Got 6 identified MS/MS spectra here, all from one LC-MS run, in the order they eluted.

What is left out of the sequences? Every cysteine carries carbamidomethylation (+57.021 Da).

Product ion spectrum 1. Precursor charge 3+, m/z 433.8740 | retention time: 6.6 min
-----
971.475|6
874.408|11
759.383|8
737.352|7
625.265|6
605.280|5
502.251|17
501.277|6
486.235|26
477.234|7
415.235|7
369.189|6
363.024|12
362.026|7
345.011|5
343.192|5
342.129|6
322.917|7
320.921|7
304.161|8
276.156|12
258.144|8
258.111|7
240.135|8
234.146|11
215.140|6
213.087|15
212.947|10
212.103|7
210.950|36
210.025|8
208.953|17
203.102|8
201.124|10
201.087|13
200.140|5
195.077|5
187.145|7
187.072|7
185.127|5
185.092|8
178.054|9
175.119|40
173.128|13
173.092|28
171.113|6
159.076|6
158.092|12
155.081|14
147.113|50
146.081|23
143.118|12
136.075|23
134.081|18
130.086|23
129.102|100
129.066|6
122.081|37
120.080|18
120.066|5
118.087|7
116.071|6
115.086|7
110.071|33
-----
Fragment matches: {"129.102": "y1-H2O", "130.086": "y1-NH3", "147.113": "y1", "173.092": "a2", "201.087": "b2", "203.102": "y3^2", "258.111": "b3", "258.144": "y2-H2O", "276.156": "y2", "342.129": "int. PDE", "477.234": "y8-H2O^2", "486.235": "y8^2", "502.251": "y4", "759.383": "y6", "874.408": "y7", "971.475": "y8"}
Possible peptides:
* AEGAPDEKPEEK - secure

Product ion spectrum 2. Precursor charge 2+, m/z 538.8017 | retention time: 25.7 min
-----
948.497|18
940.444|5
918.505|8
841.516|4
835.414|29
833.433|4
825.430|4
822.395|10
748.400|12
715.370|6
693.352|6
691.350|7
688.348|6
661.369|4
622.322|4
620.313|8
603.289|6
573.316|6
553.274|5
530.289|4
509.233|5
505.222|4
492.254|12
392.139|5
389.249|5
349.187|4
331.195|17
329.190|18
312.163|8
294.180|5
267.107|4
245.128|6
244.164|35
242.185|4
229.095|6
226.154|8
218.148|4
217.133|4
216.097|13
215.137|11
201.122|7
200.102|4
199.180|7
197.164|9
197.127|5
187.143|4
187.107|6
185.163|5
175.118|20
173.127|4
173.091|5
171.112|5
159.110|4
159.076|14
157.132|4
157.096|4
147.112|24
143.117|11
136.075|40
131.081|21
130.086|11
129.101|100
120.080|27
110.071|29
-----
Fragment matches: {"120.080": "imm. F", "129.101": "y1-H2O", "130.086": "y1-NH3", "147.112": "y1", "226.154": "y2-H2O", "242.185": "b2", "244.164": "y2", "331.195": "y3", "389.249": "b3", "505.222": "int. LFDE", "530.289": "parent-NH3^2", "573.316": "y5", "688.348": "y6", "833.433": "b7", "835.414": "y7", "948.497": "y8"}
Possible peptides:
* KLFDEISPK - secure
Likely co-fragmented peptide: IEEHLAEVAQYPGR [z=3] - y1 175.118, y3 329.190, y4 492.254, b4 509.233, y5 620.313, y6 691.350, b6 693.352, b7 822.395

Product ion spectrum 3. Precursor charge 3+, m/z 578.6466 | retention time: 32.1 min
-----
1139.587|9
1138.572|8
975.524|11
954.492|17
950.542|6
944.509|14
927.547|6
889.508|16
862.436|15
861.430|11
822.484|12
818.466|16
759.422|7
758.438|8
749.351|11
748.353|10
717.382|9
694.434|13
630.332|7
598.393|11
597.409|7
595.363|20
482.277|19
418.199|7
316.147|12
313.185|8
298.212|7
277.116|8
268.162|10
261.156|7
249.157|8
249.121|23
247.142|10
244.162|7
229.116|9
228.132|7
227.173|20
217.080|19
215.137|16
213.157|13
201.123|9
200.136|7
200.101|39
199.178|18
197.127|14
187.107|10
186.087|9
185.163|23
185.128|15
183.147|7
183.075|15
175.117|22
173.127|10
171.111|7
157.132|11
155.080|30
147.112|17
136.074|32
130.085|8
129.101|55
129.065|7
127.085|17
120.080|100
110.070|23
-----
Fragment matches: {"110.070": "imm. H", "175.117": "y1", "183.075": "b2-NH3", "200.101": "b2", "313.185": "b3", "482.277": "y4", "595.363": "y5", "694.434": "y6", "822.484": "y7", "950.542": "y8"}
Possible peptides:
* AQLLDENQQVIGHLR - secure

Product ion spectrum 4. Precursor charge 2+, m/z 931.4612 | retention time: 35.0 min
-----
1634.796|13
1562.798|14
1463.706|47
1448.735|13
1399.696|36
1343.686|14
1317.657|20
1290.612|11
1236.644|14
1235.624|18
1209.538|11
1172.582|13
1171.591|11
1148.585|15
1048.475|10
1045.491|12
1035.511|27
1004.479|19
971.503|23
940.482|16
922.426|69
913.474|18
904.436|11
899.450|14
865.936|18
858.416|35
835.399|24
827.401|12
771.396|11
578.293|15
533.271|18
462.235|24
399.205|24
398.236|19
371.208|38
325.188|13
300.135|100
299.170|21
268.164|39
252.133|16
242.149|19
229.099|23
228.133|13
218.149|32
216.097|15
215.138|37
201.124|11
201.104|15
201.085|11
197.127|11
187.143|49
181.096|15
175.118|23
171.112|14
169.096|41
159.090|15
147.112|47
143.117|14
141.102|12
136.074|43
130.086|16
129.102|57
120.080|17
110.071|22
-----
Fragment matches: {"129.102": "y1-H2O", "130.086": "y1-NH3", "147.112": "y1", "201.104": "a2", "201.124": "y2-NH3", "216.097": "int. SGA", "218.149": "y2", "228.133": "int. AVG", "229.099": "b2", "268.164": "int. PAV", "300.135": "b3", "325.188": "int. PAVG", "371.208": "a4", "399.205": "b4", "578.293": "y5", "771.396": "y8-CH4SO", "827.401": "b9", "835.399": "y8", "865.936": "y18^2", "899.450": "parent-CH4SO^2", "922.426": "y9", "940.482": "b10", "1035.511": "y10", "1148.585": "y11", "1235.624": "y12", "1463.706": "y15"}
Possible peptides:
* MPAVGGNSLISGAEM(+15.99)NVAK - secure

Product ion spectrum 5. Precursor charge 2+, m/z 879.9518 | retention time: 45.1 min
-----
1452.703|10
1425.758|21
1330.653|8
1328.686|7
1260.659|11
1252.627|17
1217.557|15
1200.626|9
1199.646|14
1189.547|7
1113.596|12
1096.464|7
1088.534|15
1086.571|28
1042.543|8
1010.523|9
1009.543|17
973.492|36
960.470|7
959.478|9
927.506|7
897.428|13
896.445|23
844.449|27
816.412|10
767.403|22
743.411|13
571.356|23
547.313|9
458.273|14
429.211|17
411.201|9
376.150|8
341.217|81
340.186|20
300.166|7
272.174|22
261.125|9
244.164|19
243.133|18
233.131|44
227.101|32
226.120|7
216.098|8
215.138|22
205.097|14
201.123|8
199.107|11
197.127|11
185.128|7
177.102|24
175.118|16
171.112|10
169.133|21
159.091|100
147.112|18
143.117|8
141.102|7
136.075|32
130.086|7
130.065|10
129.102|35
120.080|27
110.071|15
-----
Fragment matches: {"120.080": "imm. F", "175.118": "y1", "177.102": "a2", "205.097": "b2", "340.186": "int. PEL", "458.273": "y4", "571.356": "y5", "743.411": "y7", "844.449": "y8", "897.428": "b8-H2O", "973.492": "y9", "1086.571": "y10", "1199.646": "y11", "1328.686": "y12", "1425.758": "y13"}
Possible peptides:
* GFEPELLETGDLPSVR - secure
Likely co-fragmented peptide: ELWIEEGDFAEVPPK [z=2] - y1 147.112, b2 243.133, y2 244.164, y3 341.217, b3 429.211, y9 959.478, y11 1217.557, y12 1330.653

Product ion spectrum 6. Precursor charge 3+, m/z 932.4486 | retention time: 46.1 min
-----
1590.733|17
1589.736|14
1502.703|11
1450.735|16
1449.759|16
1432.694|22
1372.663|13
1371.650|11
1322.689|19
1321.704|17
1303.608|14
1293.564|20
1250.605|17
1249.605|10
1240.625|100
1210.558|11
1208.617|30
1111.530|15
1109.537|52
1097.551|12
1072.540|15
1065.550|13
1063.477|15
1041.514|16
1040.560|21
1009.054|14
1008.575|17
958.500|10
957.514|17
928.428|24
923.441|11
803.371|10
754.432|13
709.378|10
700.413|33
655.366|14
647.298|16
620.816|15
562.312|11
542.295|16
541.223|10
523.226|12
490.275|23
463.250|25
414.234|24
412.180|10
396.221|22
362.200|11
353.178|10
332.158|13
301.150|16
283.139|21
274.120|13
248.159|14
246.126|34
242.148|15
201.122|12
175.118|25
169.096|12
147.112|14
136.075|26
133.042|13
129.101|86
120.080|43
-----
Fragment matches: {"120.080": "b2-H2O^2", "133.042": "imm. C(cam)", "175.118": "y1", "463.250": "int. TFTL", "490.275": "y4", "523.226": "b9-H2O^2", "541.223": "int. PADEQ", "620.816": "y11^2", "647.298": "b11-H2O^2", "700.413": "y6", "957.514": "y8", "1063.477": "b9", "1072.540": "y9", "1240.625": "y11", "1293.564": "b11-H2O", "1371.650": "y12", "1372.663": "y12 M+1"}
Possible peptides:
* KQECVDTTTFTLMPADEQPLPAFR - probable

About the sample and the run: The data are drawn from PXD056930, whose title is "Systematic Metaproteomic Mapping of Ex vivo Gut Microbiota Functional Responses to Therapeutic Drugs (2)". Sample conditions: organism: human gut metagenome; material: feces (ex vivo cultured gut microbiota). The enzyme used for digestion was trypsin. MS instrument: Orbitrap Exploris 480 | fragmentation: HCD.